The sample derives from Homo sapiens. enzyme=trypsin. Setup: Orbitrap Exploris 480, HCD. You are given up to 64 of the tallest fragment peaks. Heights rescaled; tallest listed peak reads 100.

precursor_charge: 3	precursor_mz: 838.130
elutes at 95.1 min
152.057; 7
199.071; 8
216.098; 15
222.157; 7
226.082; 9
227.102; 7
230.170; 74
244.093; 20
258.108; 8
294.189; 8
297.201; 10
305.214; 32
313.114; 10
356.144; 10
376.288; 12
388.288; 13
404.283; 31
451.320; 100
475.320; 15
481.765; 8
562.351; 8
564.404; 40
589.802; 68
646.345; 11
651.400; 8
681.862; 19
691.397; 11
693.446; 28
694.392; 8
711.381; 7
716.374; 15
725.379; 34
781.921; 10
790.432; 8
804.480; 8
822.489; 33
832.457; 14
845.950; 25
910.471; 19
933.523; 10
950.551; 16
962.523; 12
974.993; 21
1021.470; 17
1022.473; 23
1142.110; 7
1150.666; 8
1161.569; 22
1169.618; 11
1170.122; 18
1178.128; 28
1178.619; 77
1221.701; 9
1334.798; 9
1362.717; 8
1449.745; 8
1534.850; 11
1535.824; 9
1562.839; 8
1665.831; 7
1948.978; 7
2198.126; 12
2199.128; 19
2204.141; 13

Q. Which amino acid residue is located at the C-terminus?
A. Lysine, K.

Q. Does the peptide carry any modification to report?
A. Yes (a TMTpro tag on the N-terminus and a TMTpro tag on K17).

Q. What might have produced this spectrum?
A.
* (+304.21)-VASERDTDIASLQEELK(+304.21) (confidence 99%)

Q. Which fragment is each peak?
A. 451.320: y1+, 589.802: b8++, 564.404: y2+, 725.379: b11++, 822.489: y4+, 305.214: cleaved tag, 404.283: b1+, 693.446: y3+, 845.950: b13++, 1161.569: b8-NH3+, 974.993: b15++, 910.471: b14++, 681.862: b10++, 950.551: y5+, 475.320: b2+, 716.374: b11-H2O++, 832.457: p-NH3+++, 376.288: a1+, 962.523: b6+, 691.397: b4+, 646.345: b9++, 781.921: b12++, 933.523: y5-NH3+, 1221.701: y8+, 1562.839: b12+, 562.351: b3+, 804.480: y4-H2O+, 481.765: b6++, 1449.745: b11+, 258.108: internal QE, 1150.666: y7+, 1362.717: b10+, 1948.978: b15+